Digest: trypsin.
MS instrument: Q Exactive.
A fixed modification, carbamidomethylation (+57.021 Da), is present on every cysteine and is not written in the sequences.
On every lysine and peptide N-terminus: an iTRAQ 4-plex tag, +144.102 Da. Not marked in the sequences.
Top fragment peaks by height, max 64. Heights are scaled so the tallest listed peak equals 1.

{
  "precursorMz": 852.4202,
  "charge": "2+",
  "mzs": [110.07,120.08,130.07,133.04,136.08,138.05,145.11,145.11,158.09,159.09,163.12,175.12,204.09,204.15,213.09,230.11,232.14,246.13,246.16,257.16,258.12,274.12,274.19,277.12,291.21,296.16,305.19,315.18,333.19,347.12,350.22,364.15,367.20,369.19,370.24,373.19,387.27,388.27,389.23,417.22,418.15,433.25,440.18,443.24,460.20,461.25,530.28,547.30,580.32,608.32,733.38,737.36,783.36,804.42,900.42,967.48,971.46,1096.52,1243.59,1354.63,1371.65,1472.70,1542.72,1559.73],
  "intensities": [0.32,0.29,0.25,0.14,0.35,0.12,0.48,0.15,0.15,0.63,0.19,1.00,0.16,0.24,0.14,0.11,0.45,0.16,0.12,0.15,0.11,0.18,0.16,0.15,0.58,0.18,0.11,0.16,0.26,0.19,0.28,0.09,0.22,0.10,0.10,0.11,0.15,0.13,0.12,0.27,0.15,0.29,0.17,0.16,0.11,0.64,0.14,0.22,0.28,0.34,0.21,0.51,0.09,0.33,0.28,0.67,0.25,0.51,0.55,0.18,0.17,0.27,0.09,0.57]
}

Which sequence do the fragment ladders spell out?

Precursor: m/z 852.4202; charge: 2+; neutral mass: 1702.826 Da.

y series (read from the C-terminus; start 19.018, water plus a proton):
y1 175.12: +156.10 = R
y2 274.19: +99.07 = V
y3 387.27: +113.08 = L/I
y4 547.30: +160.03 = C(+57.02)
y5 733.38: +186.08 = W
y6 804.42: +71.04 = A
y7 967.48: +163.06 = Y
y8 1096.52: +129.04 = E
y9 1243.59: +147.07 = F
y10 1371.65: +128.06 = Q
y11 1472.70: +101.05 = T
The gap from the last y ion to the whole peptide (MH+) is 231.13, which corresponds to S with the terminal +144.10

The b series is read from the N-terminus and starts from a proton (1.007):
b1 232.14: +231.13 = S with the terminal +144.10
b2 333.19: +101.05 = T
b3 461.25: +128.06 = Q
b4 608.32: +147.07 = F
b5 737.36: +129.04 = E
b6 900.42: +163.06 = Y
b7 971.46: +71.04 = A

The assignment is STQFEYAWCLVR, and calculation gives its mass as 1702.826 Da. Caveat: nothing in these steps tells L from I.

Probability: 99%
Labelled peaks: 175.12 y1 | 967.48 y7 | 461.25 b3 | 159.09 Imm-W | 1243.59 y9 | 1096.52 y8 | 737.36 b5 | 145.11 tag ion | 232.14 b1 | 136.08 Imm-Y | 608.32 b4 | 804.42 y6 | 433.25 a3 | 120.08 Imm-F | 580.32 a4 | 900.42 b6 | 1472.70 y11 | 333.19 b2 | 971.46 b7 | 204.15 a1 | 547.30 y4 | 733.38 y5 | 347.12 int WC | 274.12 int CL | 1354.63 y10-NH3 | 440.18 int FEY | 1371.65 y10 | 315.18 b2-H2O | 246.13 int CL-CO | 443.24 b3-H2O | 274.19 y2 | 387.27 y3 | 418.15 int AWC | 277.12 int FE | 257.16 y2-NH3 | 158.09 y1-NH3 | 133.04 Imm-C(cam) | 530.28 y4-NH3 | 373.19 int CLV | 230.11 int TQ | 258.12 int AW | 305.19 a2 | 460.20 int WCL | 370.24 y3-NH3 | 364.15 int EYA